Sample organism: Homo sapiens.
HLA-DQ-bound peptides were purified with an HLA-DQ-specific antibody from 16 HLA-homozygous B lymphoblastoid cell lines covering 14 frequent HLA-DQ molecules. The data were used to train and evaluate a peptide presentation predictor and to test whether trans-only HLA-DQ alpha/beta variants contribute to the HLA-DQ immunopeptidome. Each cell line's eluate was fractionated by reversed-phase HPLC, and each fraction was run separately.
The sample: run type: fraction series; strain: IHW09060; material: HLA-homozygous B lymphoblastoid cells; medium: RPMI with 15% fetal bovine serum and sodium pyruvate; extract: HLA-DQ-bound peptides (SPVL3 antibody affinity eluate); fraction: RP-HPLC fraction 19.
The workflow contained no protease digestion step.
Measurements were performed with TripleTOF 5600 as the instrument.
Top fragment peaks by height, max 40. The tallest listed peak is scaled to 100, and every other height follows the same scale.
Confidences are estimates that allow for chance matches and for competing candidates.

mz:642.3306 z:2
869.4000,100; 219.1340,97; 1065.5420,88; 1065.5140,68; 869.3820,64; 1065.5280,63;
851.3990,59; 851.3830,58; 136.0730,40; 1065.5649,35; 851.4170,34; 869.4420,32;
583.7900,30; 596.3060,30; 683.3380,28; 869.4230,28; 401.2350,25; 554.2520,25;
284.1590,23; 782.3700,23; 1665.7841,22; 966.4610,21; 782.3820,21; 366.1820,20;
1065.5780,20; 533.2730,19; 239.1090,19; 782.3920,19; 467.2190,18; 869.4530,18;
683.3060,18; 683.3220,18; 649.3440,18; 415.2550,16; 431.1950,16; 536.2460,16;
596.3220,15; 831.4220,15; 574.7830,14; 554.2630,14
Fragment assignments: [(219.1340, "y2"), (415.2550, "y4"), (366.1820, "b3"), (467.2190, "b4"), (554.2520, "b5"), (782.3700, "b7"), (869.4000, "b8"), (966.4610, "b9"), (1065.5280, "b10"), (533.2730, "b10++"), (583.7900, "b11++"), (536.2460, "b5-H2O"), (649.3440, "b6-H2O"), (851.3830, "b8-H2O"), (574.7830, "b11-H2O++"), (284.1590, "internal-SPV")]
Call: VEHTSLDSPVTV, 99%
Mods: none
Elemental formula: C55H90N14O21
Calculated monoisotopic mass: 1282.6405 Da
Cleavages seen: 8 of 11
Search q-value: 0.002
Protein: HLA class II histocompatibility antigen, DP beta 1 chain (HLA-DPB1, P04440)
Position in protein: 202-213
Protein's organism: Homo sapiens
Observed mass: 1282.647 Da
Order taken from the database: V1-H3, L6-D7